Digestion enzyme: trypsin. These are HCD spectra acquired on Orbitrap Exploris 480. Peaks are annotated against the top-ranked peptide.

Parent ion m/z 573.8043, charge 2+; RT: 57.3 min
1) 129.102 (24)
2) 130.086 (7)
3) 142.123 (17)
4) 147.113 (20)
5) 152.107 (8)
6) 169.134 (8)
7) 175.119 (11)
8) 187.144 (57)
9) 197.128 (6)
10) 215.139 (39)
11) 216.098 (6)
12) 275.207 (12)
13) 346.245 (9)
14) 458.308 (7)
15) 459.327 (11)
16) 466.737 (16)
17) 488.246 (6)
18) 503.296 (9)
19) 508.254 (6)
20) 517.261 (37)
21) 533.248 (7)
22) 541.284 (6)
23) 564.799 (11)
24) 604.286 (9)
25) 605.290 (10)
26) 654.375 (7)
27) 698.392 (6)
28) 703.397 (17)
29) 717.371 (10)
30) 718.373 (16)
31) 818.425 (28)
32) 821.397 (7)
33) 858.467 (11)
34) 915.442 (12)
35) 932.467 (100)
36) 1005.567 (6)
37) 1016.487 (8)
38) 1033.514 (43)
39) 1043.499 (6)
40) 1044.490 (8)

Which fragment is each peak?
129.102 y1-H2O, 130.086 y1-NH3, 147.113 y1, 187.144 a2, 197.128 b2-H2O, 215.139 b2, 216.098 internal-TN, 275.207 y2, 346.245 y3, 459.327 y4, 466.737 y8++, 508.254 y9-H2O++, 517.261 y9++, 564.799 p-H2O++, 703.397 y6, 818.425 y7, 915.442 y8-NH3, 932.467 y8, 1016.487 y9-NH3, 1033.514 y9

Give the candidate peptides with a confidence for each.
LTNDEDLAKK
Assignment confidence: 0.99
Competing matches: none close

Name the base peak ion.
m/z 932.467 is y8: the last 8 residues (NDEDLAKK), charge 1+.

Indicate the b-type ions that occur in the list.
b2.

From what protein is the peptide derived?
Serine hydroxymethyltransferase (glyA, Q1MIU5, Rhizobium johnstonii), residues 247 to 256 (shared; other genes: 1).

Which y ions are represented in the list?
y1, y2, y3, y4, y6, y7, y8 and y9.